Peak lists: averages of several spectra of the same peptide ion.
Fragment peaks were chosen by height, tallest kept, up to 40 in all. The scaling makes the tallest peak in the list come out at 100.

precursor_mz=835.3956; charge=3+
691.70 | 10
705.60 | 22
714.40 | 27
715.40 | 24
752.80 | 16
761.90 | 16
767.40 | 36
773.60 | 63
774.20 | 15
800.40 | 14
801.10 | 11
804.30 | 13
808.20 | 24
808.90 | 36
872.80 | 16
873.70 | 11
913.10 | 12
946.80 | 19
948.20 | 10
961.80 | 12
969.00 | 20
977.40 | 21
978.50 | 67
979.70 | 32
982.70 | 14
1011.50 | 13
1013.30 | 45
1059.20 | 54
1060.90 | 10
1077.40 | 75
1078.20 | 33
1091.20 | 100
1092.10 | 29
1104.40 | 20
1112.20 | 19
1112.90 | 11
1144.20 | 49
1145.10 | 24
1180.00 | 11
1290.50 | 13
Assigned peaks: 1091.20 (y20²⁺); 1077.40 (y10); 978.50 (y18²⁺); 773.60 (y21³⁺); 1144.20 (b21²⁺); 1013.30 (b19²⁺); 714.40 (b13²⁺); 808.20 (y7); 977.40 (b18²⁺); 872.80 (y16²⁺); 1290.50 (b12); 913.10 (b17²⁺); 1180.00 (b22²⁺)
Top hit: ADHPKPDSLISEHPTAQEAM(+15.99)DAK
Confidence: near certain
Also possible: none found
Chemical formula: C105H166N30O39S
Bond coverage: 12 of 22
Organism: Escherichia coli
Order not shown by the fragments: A1-D2, P4-K5, P6-D7, S8-E12, P14-A16, M20-D21

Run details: The sample was obtained from Escherichia coli. Fragmentation: CID. Low-resolution MS/MS; allow 0.5 m/z on fragment masses.